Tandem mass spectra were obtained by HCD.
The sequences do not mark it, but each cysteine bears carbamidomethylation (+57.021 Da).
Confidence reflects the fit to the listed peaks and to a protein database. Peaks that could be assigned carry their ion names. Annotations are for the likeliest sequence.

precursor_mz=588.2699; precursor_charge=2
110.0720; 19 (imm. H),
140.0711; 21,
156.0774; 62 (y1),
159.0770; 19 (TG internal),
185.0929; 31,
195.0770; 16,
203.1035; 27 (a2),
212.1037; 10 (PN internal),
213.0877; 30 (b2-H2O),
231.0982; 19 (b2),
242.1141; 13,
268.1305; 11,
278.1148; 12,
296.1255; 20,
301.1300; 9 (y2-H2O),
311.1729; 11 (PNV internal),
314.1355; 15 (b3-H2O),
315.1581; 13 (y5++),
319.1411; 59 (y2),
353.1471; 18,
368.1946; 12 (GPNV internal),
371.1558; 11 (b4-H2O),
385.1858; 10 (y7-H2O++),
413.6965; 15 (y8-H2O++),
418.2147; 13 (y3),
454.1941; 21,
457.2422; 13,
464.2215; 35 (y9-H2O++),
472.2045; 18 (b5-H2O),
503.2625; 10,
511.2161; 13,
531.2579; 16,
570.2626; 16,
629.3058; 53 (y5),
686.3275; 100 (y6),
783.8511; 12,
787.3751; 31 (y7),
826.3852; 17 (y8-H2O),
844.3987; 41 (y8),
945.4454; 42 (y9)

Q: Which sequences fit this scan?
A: ETTGTGPNVYH, 99%